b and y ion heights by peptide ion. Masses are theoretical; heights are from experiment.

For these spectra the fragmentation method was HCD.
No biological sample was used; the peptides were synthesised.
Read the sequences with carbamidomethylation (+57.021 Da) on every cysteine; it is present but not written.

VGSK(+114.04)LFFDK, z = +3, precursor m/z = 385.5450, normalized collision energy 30
147.11;549 = y1
157.10;220 = b2
244.13;140 = b3
262.14;939 = y2
278.64;50 = y4++
409.21;999 = y3
456.25;30 = y6++
486.27;80 = b4
499.77;150 = y7++
528.28;30 = y8++
556.28;929 = y4
599.35;110 = b5
669.36;539 = y5
746.42;10 = b6
911.50;40 = y6

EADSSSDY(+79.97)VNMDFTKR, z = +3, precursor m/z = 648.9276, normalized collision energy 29
175.12;250 = y1
201.09;120 = b2
276.17;60 = y4++
303.21;70 = y2
316.11;50 = b3
333.68;50 = y5++
399.20;40 = y6++
404.26;140 = y3
456.22;90 = y7++
505.76;90 = y8++
551.33;310 = y4
627.27;270 = y9++
666.36;460 = y5
684.79;440 = y10++
728.30;999 = y11++
771.82;709 = y12++
797.40;270 = y6
815.33;300 = y13++
872.85;340 = y14++
908.37;60 = y15++
911.44;629 = y7
1010.51;310 = y8
1253.54;40 = y9

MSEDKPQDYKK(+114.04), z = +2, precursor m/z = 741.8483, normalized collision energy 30
219.08;130 = b2
261.16;450 = y1
348.12;50 = b3
389.25;170 = y2
463.15;350 = b4
510.78;130 = y7++
552.31;290 = y3
568.29;70 = y8++
591.24;90 = b5
632.81;70 = y9++
667.34;100 = y4
676.33;150 = y10++
892.45;999 = y6
931.38;190 = b8
1020.55;100 = y7
1094.45;70 = b9
1135.57;60 = y8
1222.54;110 = b10

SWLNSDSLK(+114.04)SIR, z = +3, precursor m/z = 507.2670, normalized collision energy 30
175.12;290 = y1
274.12;999 = b2
288.20;150 = y2
309.19;90 = y4++
365.73;110 = y5++
375.24;629 = y3
387.20;60 = b3
409.25;80 = y6++
466.76;50 = y7++
510.28;200 = y8++
567.30;410 = y9++
617.37;649 = y4
623.84;500 = y10++
730.46;210 = y5
817.49;320 = y6
932.52;310 = y7
1019.55;569 = y8
1133.59;130 = y9

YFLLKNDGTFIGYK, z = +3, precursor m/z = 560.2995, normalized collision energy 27
147.11;40 = y1
310.18;20 = y2
311.14;290 = b2
314.18;20 = y5++
367.20;140 = y3
424.22;50 = b3
447.74;20 = b7++
480.28;90 = y4
571.80;300 = y10++
627.35;120 = y5
628.34;340 = y11++
684.88;999 = y12++
728.40;50 = y6
758.41;440 = y13++
785.42;80 = y7
900.45;50 = y8
951.49;10 = b8
1014.49;150 = y9
1052.54;20 = b9
1142.58;50 = y10